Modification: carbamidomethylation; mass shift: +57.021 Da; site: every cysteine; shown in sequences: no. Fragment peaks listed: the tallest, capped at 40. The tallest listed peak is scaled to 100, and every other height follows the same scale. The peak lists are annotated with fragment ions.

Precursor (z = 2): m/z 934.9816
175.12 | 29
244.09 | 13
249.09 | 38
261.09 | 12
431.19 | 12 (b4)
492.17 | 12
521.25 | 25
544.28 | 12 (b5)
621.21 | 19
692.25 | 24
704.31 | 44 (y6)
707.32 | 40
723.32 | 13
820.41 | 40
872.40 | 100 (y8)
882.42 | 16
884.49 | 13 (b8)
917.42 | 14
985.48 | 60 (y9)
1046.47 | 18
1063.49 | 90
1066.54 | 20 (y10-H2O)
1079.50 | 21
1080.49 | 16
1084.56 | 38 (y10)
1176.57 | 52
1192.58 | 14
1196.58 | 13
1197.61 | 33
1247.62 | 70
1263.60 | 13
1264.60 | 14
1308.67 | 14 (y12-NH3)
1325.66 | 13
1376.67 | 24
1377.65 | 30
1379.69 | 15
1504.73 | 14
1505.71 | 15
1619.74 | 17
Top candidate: GLMELQLVLPAPDTDEK, 0.90
Modifications: none
Molecular formula: C82H137N19O28S
Precursor error: -6.1 ppm
Intensity explained: 29%
Backbone bonds with an ion: 6 of 16
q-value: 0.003
Measured neutral mass: 1867.949 Da

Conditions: Source organism: Cricetulus griseus. Sample conditions: strain: CHO-K1 (monoclonal antibody producing); material: cells; medium: SFM-II; treatment: temperature shift to 31 °C. The proteins were cleaved with trypsin. The peptide ions were fragmented by HCD; the mass spectrometer was Orbitrap Eclipse.